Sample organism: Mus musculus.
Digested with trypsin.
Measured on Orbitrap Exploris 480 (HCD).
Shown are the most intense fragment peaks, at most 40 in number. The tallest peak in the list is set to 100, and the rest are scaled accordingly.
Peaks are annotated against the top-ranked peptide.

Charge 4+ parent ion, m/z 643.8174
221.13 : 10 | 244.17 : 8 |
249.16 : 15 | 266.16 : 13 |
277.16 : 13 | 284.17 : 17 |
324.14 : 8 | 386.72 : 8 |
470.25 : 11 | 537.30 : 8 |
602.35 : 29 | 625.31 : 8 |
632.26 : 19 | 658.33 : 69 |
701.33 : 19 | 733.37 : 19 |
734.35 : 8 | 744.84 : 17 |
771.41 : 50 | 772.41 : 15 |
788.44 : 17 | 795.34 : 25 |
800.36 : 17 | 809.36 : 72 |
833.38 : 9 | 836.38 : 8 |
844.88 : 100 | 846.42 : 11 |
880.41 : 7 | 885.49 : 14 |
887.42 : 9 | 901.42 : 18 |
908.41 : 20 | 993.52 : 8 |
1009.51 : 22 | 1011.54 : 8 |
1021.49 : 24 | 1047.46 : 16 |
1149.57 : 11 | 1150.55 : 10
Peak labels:
* 284.17 = y2 +HK
* 470.25 = y3 +W
* 658.33 = y5 +ST
* 771.41 = y6 +I
* 632.26 = b6
* 908.41 = b8 +YL
* 1021.49 = b9 +I
* 1149.57 = b10 +Q
* 701.33 = b12 2+ +HD
* 744.84 = b13 2+ +S
* 809.36 = b14 2+ +E
* 844.88 = b15 2+ +A
* 901.42 = b16 2+ +I
* 266.16 = y2-H2O
* 800.36 = b14-H2O 2+
* 249.16 = internal-YL-CO
* 277.16 = internal-YL
* 324.14 = internal-WH
ID: SRDGSEYLIQHDSEAIISTWHK - 99%
Modifications: none
Molecular formula: C112H170N32O38
Monoisotopic mass: 2571.2354 Da
Precursor error: +2.0 ppm
Explained intensity: 65%
Bonds covered: 12 of 21